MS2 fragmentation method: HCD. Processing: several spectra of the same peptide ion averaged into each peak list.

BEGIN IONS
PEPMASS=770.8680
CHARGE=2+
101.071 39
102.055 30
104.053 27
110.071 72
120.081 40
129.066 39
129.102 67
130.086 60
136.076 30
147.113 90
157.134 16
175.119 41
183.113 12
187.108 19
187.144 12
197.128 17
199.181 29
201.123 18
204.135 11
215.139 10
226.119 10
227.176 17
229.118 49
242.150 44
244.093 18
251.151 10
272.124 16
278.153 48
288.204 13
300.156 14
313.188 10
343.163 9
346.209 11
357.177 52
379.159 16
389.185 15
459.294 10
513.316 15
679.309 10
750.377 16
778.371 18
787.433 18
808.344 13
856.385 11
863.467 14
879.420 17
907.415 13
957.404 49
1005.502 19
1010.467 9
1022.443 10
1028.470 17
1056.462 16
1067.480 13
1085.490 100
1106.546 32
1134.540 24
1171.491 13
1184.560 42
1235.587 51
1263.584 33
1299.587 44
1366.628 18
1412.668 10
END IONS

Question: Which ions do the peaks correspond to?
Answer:
y_10 1085.49
y_1 147.11
y_1-H2O 129.10
y_1-NH3 130.09
b_4 357.18
a_13 1235.59
int LD 229.12
y_2 278.15
b_3 242.15
y_12 1299.59
y_11 1184.56
b_2 129.07
a_2 101.07
b_13 1263.58
a_12 1106.55
Imm-E 102.06
Imm-M 104.05
b_12 1134.54
int LD-CO 201.12
y_9 1028.47
int INE(+21.98) 379.16
int DVG 272.12
y_3-H2O 389.19
int ALD 300.16
y_10-H2O 1067.48
y_7 856.39
y_13 1412.67
y_9-H2O 1010.47
int DVGA 343.16

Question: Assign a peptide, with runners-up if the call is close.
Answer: GALDVGATAINEEMK plus a sodium ion in place of a proton (+21.982 Da), site not determined - near certain, 99%